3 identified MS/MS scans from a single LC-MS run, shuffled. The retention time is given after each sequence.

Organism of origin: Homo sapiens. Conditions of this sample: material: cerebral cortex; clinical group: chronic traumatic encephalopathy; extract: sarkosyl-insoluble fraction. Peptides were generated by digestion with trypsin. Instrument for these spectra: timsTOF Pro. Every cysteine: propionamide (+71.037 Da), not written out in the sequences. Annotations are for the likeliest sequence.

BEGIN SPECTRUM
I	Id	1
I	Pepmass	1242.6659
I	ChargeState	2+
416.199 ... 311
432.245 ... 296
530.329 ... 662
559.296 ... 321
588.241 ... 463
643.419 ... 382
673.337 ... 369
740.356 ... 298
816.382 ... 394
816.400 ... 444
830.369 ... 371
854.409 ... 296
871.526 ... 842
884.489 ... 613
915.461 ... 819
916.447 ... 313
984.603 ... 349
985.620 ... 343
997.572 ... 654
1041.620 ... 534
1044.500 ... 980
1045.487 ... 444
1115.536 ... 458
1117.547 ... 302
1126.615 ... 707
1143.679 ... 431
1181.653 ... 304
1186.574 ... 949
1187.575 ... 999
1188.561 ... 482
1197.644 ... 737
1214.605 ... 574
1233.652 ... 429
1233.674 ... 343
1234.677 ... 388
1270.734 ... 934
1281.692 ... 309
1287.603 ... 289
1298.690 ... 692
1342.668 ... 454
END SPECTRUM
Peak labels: [(1044.500, "b10"), (1270.734, "y11"), (871.526, "y7"), (915.461, "b9"), (1126.615, "y21-18^2"), (530.329, "y4"), (1214.605, "b12"), (1041.620, "y9"), (1115.536, "b11"), (1342.668, "b13"), (816.400, "b8"), (643.419, "y5"), (984.603, "y8"), (1233.674, "precursor-18^2"), (559.296, "b5"), (416.199, "int. LGCA")]
Assignment: ITLGCAADVEAVQTGLDLLEILR
Match confidence: 0.99
Eluted at 104.0 min

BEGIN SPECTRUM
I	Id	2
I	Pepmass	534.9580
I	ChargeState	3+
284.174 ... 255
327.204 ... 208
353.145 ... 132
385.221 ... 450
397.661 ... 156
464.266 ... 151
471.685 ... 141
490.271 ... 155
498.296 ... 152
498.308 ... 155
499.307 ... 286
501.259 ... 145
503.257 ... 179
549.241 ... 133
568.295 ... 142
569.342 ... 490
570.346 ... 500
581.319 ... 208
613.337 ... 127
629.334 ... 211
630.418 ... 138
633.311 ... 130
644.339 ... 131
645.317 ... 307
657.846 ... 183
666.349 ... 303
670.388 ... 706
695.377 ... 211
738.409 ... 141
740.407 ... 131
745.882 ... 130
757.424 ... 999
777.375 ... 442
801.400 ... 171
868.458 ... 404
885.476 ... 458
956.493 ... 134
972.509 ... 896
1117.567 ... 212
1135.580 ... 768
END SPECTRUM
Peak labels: [(757.424, "y7"), (972.509, "y9"), (1135.580, "y10"), (670.388, "y6"), (569.342, "y5"), (885.476, "y8"), (385.221, "y3"), (868.458, "y8-17"), (666.349, "y12^2"), (284.174, "y2"), (1117.567, "y10-18"), (657.846, "y12-17^2"), (498.308, "y4"), (568.295, "y10^2"), (740.407, "y7-17"), (613.337, "b6-18")]
Assignment: LTGPVYSQSTALTHK
Match confidence: 0.99
Eluted at 34.7 min

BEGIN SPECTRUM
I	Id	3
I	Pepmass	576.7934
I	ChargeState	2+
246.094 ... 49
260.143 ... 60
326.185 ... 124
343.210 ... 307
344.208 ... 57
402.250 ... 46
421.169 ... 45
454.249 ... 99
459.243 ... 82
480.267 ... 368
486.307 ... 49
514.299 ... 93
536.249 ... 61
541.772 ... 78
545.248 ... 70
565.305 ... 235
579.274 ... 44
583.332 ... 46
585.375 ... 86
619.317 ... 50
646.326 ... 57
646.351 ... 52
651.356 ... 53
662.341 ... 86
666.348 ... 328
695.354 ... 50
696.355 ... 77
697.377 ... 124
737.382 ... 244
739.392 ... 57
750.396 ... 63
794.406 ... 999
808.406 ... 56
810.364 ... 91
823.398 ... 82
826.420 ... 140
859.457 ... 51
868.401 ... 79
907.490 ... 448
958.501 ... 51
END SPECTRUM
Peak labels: [(794.406, "y7"), (907.490, "y8"), (480.267, "y4"), (666.348, "y5"), (343.210, "y3"), (737.382, "y6"), (326.185, "y3-17"), (454.249, "y8^2"), (810.364, "b7"), (246.094, "b2")]
Assignment: ACIGAWHPAR
Match confidence: 0.99
Eluted at 25.1 min